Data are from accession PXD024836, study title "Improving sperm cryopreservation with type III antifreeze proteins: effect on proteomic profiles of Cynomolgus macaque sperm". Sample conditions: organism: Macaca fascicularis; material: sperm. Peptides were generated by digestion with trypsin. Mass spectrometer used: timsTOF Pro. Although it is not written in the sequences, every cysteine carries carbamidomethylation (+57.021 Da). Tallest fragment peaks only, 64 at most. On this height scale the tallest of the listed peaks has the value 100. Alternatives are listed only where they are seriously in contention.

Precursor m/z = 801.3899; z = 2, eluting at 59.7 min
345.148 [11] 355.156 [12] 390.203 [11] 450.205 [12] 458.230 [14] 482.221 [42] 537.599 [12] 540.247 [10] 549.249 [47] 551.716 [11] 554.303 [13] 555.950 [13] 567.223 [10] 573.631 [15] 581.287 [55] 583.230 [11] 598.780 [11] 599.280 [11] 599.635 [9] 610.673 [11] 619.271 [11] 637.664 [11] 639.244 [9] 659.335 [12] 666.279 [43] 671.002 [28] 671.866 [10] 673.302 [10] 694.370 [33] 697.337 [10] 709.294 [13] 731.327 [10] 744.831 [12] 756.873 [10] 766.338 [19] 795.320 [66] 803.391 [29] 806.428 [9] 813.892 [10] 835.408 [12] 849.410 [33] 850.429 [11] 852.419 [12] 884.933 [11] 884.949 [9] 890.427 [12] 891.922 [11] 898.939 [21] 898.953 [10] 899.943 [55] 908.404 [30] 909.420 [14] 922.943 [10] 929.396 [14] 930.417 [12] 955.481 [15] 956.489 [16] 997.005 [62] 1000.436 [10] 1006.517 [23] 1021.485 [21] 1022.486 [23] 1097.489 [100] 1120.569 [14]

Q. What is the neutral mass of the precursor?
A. 1600.765 Da, i.e. (m/z − 1.00728) × 2.

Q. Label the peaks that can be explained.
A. y3 at 450.205, y5 at 666.279, y6 at 795.320, y7 at 908.404, y8 at 1021.485, b4 at 482.221, b5 at 581.287, b6 at 694.370, y6-64 at 731.327, y8+i at 1022.486

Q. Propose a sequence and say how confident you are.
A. (-17.03)-QIEQVLIESEQM(+15.99)R
Assignment confidence: confident, 99%
Alternative assignments: nothing close

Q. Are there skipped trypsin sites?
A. Zero missed sites.

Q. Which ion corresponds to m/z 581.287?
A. The identity of the m/z 581.287 peak is b5: the first 5 residues (QIEQV), charge 1+.